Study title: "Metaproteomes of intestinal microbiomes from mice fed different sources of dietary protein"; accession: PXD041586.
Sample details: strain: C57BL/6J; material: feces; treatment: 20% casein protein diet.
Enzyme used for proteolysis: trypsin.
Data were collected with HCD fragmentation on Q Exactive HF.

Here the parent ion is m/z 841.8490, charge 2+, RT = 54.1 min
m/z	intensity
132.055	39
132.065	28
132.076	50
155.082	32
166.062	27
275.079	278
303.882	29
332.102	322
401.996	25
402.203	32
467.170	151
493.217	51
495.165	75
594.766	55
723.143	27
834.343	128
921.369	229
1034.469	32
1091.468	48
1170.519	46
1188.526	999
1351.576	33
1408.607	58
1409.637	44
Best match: NC[Carbamidomethyl]GYPGISPEDC[Carbamidomethyl]ASR [almost certain, 99%]
Formula: C67H103N21O26S2; Intensity explained: 88%; Source protein: Trefoil factor 2 (Tff2, Q03404); Protein positions: 90-104; Order not shown by the fragments: N1-C2, G6-I7, P9-D11, C12-R15
Annotation:
mz,ion
1188.53,y11+
332.10,b3+
275.08,b2+
921.37,y8+
467.17,a4+
834.34,y7+
495.17,b4+
1408.61,y13+
594.77,y11++
493.22,y4+
1091.47,y10+
1170.52,y11-H2O+
1351.58,y12+
155.08,int(PG)